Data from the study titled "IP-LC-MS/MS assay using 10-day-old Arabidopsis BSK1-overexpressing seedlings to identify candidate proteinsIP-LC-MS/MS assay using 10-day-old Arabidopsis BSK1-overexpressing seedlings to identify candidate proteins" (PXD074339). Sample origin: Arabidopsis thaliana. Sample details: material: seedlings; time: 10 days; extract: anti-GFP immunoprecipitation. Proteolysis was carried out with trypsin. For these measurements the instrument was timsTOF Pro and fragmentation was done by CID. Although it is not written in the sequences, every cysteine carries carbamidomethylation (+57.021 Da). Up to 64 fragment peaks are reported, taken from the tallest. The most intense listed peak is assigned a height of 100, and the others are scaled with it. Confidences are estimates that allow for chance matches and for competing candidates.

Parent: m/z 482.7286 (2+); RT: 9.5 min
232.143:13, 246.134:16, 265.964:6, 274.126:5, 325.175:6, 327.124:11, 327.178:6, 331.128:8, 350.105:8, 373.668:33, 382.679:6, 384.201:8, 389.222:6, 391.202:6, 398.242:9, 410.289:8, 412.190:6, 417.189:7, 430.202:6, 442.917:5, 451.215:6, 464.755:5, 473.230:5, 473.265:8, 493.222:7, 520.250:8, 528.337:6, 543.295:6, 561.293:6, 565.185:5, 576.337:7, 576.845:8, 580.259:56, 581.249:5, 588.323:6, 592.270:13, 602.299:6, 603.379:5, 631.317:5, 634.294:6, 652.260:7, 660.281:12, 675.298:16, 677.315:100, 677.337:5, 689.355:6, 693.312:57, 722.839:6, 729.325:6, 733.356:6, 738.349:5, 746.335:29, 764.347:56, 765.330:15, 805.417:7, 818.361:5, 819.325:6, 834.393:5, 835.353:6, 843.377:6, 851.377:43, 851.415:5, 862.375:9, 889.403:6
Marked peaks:
232.143	y2 +GR
493.222	y4 +CT
580.259	y5 +S
677.315	y6 +P
764.347	y7 +S
382.679	y7^2
851.377	y8 +S
660.281	y6-NH3
746.335	y7-H2O
373.668	y7-H2O^2
417.189	y8-H2O^2
Ranking: {"LSSPSCTGR": "very high, 99%"}
Modifications: only the fixed ones
Calculated mass: 963.4444 Da
Mass error: -1.8 ppm
Bonds covered: 6 of 8
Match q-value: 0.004
Measured neutral mass: 963.443 Da